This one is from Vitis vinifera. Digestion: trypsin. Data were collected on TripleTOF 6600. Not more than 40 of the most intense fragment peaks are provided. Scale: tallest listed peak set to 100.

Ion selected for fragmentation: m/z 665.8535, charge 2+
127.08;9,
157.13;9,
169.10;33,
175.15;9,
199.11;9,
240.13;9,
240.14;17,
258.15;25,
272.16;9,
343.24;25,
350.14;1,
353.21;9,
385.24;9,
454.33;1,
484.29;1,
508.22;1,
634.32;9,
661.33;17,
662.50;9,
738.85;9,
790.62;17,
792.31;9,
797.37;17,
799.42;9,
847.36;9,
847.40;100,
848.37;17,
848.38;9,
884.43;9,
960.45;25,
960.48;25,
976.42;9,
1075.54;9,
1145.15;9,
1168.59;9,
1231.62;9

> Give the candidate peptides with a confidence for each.
VSALIGEEQTQR - 99%

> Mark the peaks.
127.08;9 unknown,
157.13;9 unknown,
169.10;33 b2-H2O,
175.15;9 unknown,
199.11;9 unknown,
240.13;9 unknown,
240.14;17 b3-H2O,
258.15;25 b3,
272.16;9 SAL internal,
343.24;25 unknown,
350.14;1 unknown,
353.21;9 b4-H2O,
385.24;9 SALI internal,
454.33;1 unknown,
484.29;1 unknown,
508.22;1 unknown,
634.32;9 unknown,
661.33;17 y5,
662.50;9 unknown,
738.85;9 unknown,
790.62;17 unknown,
792.31;9 unknown,
797.37;17 unknown,
799.42;9 b8,
847.36;9 unknown,
847.40;100 y7,
848.37;17 unknown,
848.38;9 unknown,
884.43;9 unknown,
960.45;25 unknown,
960.48;25 y8,
976.42;9 unknown,
1075.54;9 unknown,
1145.15;9 unknown,
1168.59;9 unknown,
1231.62;9 y11

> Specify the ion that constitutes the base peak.
m/z 847.40, ion y7, the last 7 residues (GEEQTQR), charge 1+.

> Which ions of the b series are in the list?
b3 and b8.

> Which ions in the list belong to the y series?
y5, y7, y8 and y11.